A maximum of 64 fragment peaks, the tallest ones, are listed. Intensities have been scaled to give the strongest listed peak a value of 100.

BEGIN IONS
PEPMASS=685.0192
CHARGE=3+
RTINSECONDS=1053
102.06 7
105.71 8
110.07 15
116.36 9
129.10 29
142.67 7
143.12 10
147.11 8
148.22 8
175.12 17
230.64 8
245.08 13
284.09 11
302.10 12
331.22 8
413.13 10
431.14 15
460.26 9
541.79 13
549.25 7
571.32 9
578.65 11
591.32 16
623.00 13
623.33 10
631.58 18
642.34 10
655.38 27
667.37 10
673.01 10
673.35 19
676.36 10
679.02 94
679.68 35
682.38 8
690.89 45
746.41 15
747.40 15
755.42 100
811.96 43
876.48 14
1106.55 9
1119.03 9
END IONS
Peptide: EGDEIEAKVIHVSADERR [firm, 99%]
Calculated mass: 2052.0236 Da; Bond coverage: 11 of 17; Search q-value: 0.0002; Neutral mass: 2052.036 Da; Order not fixed by the main ion series: E1-G2, I10-D15
Fragment ions:
175.12,y1 +R
331.22,y2 +R
460.26,y3 +E
230.64,y3++
541.79,y9++
591.32,y10++ +V
655.38,y11++ +K
690.89,y12++ +A
755.42,y13++ +E
811.96,y14++ +I
876.48,y15++ +E
623.00,y16+++ +D
302.10,b3 +EGD
431.14,b4 +E
682.38,y12-NH3++
746.41,y13-H2O++
284.09,b3-H2O
413.13,b4-H2O
102.06,a1
679.02,precursor-H2O+++
245.08,internal DE
110.07,immonium H

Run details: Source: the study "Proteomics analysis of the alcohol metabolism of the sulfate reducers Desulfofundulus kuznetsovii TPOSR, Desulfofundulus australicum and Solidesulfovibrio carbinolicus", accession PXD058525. Experimental condition: material: cells; genotype: wild type; treatment: electron donor: ethanol; dose: 20 mM; medium: sulfate basal medium with cobalt and vitamin B12; time: mid-exponential phase. Digestion: trypsin. Fragmentation was carried out by HCD, with Orbitrap Exploris 480 as the instrument.